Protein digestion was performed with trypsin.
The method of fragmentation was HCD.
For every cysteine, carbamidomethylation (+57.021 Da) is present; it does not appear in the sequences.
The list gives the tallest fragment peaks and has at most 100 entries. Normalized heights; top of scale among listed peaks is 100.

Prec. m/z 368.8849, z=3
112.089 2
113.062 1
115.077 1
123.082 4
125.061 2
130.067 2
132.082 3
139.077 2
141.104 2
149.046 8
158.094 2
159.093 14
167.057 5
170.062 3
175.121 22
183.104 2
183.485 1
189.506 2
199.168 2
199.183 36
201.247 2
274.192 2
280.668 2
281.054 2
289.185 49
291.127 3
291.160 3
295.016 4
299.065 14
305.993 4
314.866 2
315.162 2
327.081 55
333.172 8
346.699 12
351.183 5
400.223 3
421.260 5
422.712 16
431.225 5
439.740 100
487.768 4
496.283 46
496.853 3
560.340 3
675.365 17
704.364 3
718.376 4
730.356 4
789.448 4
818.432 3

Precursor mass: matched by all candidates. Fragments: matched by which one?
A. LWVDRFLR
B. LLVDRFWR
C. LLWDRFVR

Candidate C, LLWDRFVR. How many b and y ions does each candidate match? 2 for A, 3 for B and 7 for C.

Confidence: near certain, 99%
Matched peaks: 112.089 Imm-R-NH3 | 158.094 y1-NH3 | 159.093 Imm-W | 175.121 y1 | 199.183 a2 | 274.192 y2 | 289.185 y4++ | 346.699 y5++ | 421.260 y3 | 431.225 y6-NH3++ | 439.740 y6++ | 487.768 y7-NH3++ | 496.283 y7++ | 560.340 y4-NH3 | 675.365 y5-NH3